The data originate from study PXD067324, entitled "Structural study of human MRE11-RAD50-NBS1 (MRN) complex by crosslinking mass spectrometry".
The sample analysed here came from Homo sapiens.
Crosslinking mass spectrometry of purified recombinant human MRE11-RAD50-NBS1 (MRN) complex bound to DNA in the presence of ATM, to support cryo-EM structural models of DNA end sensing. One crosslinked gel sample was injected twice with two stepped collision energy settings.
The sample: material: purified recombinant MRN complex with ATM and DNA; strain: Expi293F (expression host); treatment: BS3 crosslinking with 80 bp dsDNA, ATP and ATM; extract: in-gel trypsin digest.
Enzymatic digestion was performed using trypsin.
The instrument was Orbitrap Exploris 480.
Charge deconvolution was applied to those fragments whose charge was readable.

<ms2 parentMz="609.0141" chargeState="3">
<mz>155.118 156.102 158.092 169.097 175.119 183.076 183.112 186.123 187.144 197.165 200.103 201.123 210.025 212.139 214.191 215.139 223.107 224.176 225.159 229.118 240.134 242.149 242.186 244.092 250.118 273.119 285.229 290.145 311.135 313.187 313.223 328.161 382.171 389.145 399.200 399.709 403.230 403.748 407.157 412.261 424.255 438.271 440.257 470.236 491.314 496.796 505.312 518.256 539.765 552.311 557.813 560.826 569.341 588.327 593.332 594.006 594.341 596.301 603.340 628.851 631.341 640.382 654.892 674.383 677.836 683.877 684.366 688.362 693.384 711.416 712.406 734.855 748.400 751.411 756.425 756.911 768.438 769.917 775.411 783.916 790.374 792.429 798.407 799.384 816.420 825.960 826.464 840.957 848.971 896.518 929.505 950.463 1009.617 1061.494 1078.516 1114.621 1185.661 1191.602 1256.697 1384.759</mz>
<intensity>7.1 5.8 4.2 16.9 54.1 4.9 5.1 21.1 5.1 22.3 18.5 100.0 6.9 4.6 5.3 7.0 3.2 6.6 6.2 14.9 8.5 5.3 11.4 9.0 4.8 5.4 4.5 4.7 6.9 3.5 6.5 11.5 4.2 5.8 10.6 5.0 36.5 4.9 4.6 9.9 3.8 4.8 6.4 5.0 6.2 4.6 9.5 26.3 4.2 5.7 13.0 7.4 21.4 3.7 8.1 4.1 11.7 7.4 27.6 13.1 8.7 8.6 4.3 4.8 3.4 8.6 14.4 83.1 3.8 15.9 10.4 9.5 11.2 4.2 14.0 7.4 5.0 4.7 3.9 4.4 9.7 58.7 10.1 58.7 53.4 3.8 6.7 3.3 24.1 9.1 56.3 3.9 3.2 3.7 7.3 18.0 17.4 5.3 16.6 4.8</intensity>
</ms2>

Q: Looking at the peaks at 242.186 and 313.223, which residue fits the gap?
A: Gap 71.037: alanine (A), residue mass 71.037.

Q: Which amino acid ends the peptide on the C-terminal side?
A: It is arginine (R).

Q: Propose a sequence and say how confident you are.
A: {"KIAQQAAK(cam)LQGIDLDR": "90%"}

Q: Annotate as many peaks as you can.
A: 158.092 is y1-NH3, 175.119 is y1, 200.103 is int(AQ), 201.123 is int(ID-CO), 212.139 is b4-H2O++, 214.191 is a2, 224.176 is b2-H2O, 225.159 is b2-NH3, 229.118 is int(ID), 242.149 is int(LQ), 242.186 is b2, 273.119 is y2-NH3, 285.229 is a3, 290.145 is y2, 313.187 is int(IAQ), 313.223 is b3, 328.161 is int(AQQ), 399.200 is int(AQQA), 399.709 is y7-H2O++, 403.230 is y3, 424.255 is b4-NH3, 440.257 is b8-NH3++, 496.796 is b9-NH3++, 505.312 is b9++, 518.256 is y4, 552.311 is b5-NH3, 557.813 is y9++, 560.826 is b10-NH3++, 569.341 is b5, 593.332 is y10++, 603.340 is precursor-NH3+++, 628.851 is y11++, 631.341 is y5, 640.382 is b6, 683.877 is y12-H2O++, 684.366 is y12-NH3++, 688.362 is y6, 711.416 is b7, 748.400 is y13-NH3++, 756.911 is y13++, 783.916 is y14-NH3++, 792.429 is y14++, 798.407 is y7-H2O, 816.420 is y7, 825.960 is b15++, 826.464 is b15++ M+1, 848.971 is y15++, 929.505 is y8, 1009.617 is b9, 1114.621 is y9, 1185.661 is y10, 1256.697 is y11, 1384.759 is y12

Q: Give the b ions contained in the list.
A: b2, b3, b5, b6, b7, b9 and b15.